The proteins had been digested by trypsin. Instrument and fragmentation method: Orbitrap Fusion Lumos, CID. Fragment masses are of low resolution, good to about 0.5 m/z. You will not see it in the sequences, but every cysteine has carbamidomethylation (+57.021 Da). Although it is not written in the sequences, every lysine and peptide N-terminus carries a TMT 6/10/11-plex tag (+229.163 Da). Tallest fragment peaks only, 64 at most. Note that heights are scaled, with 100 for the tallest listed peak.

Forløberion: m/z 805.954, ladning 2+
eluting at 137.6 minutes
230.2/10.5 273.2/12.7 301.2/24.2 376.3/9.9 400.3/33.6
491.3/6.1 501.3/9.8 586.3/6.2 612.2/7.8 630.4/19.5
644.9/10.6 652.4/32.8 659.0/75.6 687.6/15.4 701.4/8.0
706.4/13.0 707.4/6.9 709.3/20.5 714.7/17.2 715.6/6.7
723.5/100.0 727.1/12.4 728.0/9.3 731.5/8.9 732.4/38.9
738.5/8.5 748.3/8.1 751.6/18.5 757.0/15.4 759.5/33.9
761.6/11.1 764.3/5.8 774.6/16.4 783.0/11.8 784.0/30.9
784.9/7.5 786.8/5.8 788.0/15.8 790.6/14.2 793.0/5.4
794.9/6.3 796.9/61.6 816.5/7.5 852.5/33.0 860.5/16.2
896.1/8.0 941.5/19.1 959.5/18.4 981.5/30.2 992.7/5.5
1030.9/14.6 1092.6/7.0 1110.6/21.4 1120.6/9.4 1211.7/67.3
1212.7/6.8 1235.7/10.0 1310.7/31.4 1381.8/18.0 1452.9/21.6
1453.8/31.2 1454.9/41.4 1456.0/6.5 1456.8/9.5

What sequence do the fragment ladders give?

The 2+ precursor at m/z 805.954 corresponds to a neutral mass of 1609.893 Da.

y series from the C-terminal end, starting value H2O + H+ (19.018):
y(n) 652.4: +633.4 = unidentified residues
y(n) 751.6: +99.2 = V
y(n) 852.5: +100.9 = T
y(n) 981.5: +129.0 = E
y(n) 1110.6: +129.1 = E
y(n) 1211.7: +101.1 = T
y(n) 1310.7: +99.0 = V
Intact peptide (MH+) less the final y ion: 300.2 = A with the terminal +229.16

b ladder (N-terminus first), start = proton (1.007):
b1 301.2: +300.2 = A with the terminal +229.16
b2 400.3: +99.1 = V
b3 501.3: +101.0 = T
b4 630.4: +129.1 = E
b5 759.5: +129.1 = E
b6 860.5: +101.0 = T
b7 959.5: +99.0 = V
Step from the final b ion to the whole peptide (MH+ - H2O): 633.4 = unidentified residues

Result: AVTEETV[633.4 Da], incomplete where a mass is shown.

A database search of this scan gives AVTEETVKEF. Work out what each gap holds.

Gap 633.4 -> K[+229.1629]EF (633.369)
Calculated mass 1609.897 Da; observed 1609.893 Da.

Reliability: almost certain
Peak labels: {"a1": 273.2, "b1": 301.2, "b2": 400.3, "y6²⁺": 491.3, "b3": 501.3, "b4": 630.4, "y3": 652.4, "b8²⁺": 659.0, "b9²⁺": 723.5, "a5": 731.5, "y4": 751.6, "b5": 759.5, "prec-H2O²⁺": 796.9, "y5": 852.5, "b6": 860.5, "b7-H2O": 941.5, "b7": 959.5, "y6": 981.5, "y7-H2O": 1092.6, "y7": 1110.6, "y8": 1211.7, "y8 13C": 1212.7, "y9": 1310.7}